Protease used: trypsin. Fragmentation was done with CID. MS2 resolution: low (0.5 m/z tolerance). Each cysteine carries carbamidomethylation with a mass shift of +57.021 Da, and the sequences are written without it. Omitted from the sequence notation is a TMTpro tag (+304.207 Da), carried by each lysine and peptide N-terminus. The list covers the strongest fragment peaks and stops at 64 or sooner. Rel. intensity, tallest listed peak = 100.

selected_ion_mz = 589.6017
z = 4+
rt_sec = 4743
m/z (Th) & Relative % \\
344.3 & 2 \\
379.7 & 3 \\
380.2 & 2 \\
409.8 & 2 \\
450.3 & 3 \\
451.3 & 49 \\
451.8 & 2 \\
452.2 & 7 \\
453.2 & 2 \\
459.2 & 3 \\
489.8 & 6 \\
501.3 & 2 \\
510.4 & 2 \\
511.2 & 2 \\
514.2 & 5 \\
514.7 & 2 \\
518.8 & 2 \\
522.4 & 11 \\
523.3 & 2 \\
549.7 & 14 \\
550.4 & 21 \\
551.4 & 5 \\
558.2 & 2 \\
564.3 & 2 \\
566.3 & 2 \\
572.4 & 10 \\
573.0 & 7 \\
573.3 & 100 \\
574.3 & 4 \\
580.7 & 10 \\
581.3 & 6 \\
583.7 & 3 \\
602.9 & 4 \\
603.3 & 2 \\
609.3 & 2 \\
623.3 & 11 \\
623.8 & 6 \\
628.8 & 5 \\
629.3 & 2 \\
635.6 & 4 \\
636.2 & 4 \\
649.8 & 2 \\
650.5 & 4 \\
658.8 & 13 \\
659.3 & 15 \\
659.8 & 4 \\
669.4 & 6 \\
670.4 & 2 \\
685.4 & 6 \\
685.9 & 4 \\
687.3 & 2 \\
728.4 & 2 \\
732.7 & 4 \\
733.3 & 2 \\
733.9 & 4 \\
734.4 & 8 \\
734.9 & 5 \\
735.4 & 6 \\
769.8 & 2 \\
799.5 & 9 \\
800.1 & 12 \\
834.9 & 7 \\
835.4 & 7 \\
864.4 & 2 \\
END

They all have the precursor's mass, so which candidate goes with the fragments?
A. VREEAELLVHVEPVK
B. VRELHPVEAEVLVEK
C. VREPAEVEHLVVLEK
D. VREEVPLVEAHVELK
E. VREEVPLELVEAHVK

Selected: E, VREEVPLELVEAHVK.

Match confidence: 0.99
Fragment assignments:
- y1, 451.3
- y2 or y7²⁺, 550.4
- b11²⁺, 799.5